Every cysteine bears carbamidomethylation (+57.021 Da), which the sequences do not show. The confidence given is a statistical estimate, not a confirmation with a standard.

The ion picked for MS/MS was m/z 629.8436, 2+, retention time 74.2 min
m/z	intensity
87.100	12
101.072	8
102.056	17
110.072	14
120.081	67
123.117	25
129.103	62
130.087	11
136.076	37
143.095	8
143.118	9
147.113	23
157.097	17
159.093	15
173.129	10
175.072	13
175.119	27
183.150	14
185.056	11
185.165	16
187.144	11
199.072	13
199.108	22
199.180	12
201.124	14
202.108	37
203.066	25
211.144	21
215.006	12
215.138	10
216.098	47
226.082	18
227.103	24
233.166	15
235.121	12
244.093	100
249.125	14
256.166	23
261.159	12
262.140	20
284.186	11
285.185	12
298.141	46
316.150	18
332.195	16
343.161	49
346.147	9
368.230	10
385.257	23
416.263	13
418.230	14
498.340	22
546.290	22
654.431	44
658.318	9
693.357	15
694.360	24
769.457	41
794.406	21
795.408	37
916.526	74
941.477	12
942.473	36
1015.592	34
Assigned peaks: 175.12 (y1 +R) | 385.26 (y3 +PL) | 498.34 (y4 +L) | 654.43 (y6 +GV) | 769.46 (y7 +D) | 916.53 (y8 +F) | 1015.59 (y9 +V) | 244.09 (b2 +NE) | 343.16 (b3 +V) | 368.23 (y3-NH3) | 226.08 (b2-H2O) | 216.10 (a2) | 102.06 (imm. E) | 120.08 (imm. F)
Peptide: NEVFDGVLPLR
ID confidence: 99%
Formula: C57H91N15O17 | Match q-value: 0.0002 | Protein: Uncharacterized protein (Esi_0184_0005, D7FP07) | Residues: 11-21 | Protein's organism: Ectocarpus siliculosus | Stretches of unproven order: N1-E2, G6-V7, P9-L10
Likely co-fragmented peptide: DSLFTFGAGVDK [z=2] - 147.11 (y1) | 203.07 (b2) | 262.14 (y2) | 316.15 (b3) | 418.23 (y4) | 546.29 (y6) | 693.36 (y7) | 794.41 (y8) | 941.48 (y9)

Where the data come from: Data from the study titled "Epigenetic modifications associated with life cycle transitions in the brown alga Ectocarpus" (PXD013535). The sample was prepared from Ectocarpus siliculosus. Proteolysis: trypsin. Instrument: Q Exactive HF-X (fragmentation by HCD).